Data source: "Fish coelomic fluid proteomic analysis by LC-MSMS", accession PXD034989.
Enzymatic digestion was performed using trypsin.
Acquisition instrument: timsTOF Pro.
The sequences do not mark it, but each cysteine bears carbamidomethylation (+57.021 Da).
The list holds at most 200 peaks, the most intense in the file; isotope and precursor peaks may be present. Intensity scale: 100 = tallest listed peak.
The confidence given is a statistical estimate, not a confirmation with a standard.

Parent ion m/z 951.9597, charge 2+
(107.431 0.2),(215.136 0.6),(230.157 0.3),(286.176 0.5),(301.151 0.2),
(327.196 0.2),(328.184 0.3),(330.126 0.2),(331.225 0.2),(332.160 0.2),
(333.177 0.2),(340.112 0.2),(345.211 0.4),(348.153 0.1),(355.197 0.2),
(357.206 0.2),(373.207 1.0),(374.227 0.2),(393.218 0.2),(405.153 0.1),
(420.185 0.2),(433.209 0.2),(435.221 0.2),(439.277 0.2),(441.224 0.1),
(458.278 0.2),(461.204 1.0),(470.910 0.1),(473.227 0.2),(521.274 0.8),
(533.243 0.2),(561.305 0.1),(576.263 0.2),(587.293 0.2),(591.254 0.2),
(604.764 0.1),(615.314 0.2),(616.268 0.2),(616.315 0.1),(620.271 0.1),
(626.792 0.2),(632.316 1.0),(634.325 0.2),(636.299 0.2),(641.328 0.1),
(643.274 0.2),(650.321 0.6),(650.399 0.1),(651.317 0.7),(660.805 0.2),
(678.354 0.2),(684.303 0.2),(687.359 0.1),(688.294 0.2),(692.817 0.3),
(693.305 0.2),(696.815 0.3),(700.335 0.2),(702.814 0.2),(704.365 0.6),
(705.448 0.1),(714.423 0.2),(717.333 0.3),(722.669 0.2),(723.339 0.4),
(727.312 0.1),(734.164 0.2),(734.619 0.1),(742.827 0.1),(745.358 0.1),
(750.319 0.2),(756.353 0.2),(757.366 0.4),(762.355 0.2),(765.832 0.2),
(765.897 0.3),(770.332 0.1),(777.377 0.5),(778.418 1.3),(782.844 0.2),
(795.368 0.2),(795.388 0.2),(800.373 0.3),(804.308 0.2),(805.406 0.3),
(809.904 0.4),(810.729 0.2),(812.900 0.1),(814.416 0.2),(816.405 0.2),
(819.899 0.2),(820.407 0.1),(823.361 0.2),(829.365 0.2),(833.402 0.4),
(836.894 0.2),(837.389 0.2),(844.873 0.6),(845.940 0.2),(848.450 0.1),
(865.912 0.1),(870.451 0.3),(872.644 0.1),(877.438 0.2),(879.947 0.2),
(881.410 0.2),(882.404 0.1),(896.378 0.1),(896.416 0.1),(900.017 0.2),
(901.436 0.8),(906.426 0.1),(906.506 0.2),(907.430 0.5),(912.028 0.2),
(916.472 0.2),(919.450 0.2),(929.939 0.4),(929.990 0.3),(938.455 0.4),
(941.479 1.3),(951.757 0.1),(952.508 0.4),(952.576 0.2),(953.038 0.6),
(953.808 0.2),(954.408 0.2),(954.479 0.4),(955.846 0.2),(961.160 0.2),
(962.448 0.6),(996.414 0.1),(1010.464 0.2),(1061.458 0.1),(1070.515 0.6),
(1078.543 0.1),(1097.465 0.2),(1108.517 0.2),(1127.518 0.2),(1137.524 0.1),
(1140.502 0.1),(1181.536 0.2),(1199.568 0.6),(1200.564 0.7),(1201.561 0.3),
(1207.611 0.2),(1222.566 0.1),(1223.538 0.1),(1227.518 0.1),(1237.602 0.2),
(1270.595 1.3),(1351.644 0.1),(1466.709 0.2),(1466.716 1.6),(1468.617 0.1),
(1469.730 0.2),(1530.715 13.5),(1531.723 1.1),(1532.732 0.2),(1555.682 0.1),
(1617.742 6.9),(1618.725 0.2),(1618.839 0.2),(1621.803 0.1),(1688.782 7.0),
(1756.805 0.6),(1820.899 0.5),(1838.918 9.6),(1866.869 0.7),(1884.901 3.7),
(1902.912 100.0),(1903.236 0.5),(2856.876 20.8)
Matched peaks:
y3 +M[Oxidation]VK: 393.218
y4 +Q: 521.274
y5 +E: 650.321
y6 +K: 778.418
y7 +Y: 941.479
y8 +E: 1070.515
y9 +E: 1199.568
y10 +A: 1270.595
y11^2+ +Y: 717.333
y12 +P: 1530.715
y13 +S: 1617.742
y14 +A: 1688.782
y15^2+ +L: 901.436
b2 +TL: 215.136
b3 +A: 286.176
b4 +S: 373.207
b7 +PYA: 704.365
b8 +E: 833.402
b9 +E: 962.448
b14^2+: 829.365
b15 +V: 1756.805
y9-H2O: 1181.536
y10-H2O^2+: 626.792
y12-CH4SO: 1466.716
y13-H2O^2+: 800.373
b4-H2O: 355.197
b6-H2O: 615.314
a4: 345.211
a8: 805.406
p: 1902.912
b6-H2O isotope: 616.315
y9 isotope: 1200.564
y9 2nd isotope: 1201.561
y12 isotope: 1531.723
y12 2nd isotope: 1532.732
Suggested sequence: TLASPYAEEYKEQM[Oxidation]VK
ID confidence: 0.90
Modified residues: oxidation on M14
Calculated monoisotopic mass: 1901.9081 Da
Mass error: -1.7 ppm
Share of listed intensity explained: 70%
Precursor neutral mass: 1901.905 Da
Order not fixed by the main ion series: none